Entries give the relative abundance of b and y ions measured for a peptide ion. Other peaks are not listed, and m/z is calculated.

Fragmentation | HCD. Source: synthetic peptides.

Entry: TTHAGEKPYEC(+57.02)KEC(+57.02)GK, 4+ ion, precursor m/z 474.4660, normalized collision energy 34
147.113 12 y1
203.103 15 b2
204.134 21 y2
247.107 1 y4^2+
311.155 7 y5^2+
340.162 25 b3
363.182 1 b7^2+
364.165 42 y3
390.835 49 y9^3+
391.170 63 y6^2+
411.199 12 b4
411.709 1 b8^2+
433.534 3 y10^3+
455.691 8 y7^2+
468.220 12 b5
493.208 39 y4
495.555 10 y12^3+
519.234 23 y13^3+
537.223 43 y8^2+
557.762 2 b10^2+
564.920 63 y14^3+
585.750 100 y9^2+
597.263 18 b6
598.603 11 y15^3+
621.302 18 y5
637.777 1 b11^2+
649.797 12 y10^2+
725.358 4 b7
742.829 14 y12^2+
778.348 22 y13^2+
781.333 26 y6
910.376 27 y7
1073.439 17 y8
1170.492 19 y9

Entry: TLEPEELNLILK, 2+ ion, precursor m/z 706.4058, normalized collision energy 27
147.113 7 y1
215.139 74 b2
260.197 10 y2
344.182 27 b3
373.281 4 y3
486.292 1 y8^2+
486.365 3 y4
534.819 96 y9^2+
599.340 5 y10^2+
600.408 11 y5
713.492 10 y6
842.535 10 y7
971.577 7 y8
1068.630 100 y9
1197.672 23 y10

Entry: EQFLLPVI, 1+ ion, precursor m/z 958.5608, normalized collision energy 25
231.170 2 y2
258.108 17 b2
328.223 69 y3
405.177 45 b3
441.307 28 y4
518.261 100 b4
631.345 98 b5
728.398 6 b6
827.466 7 b7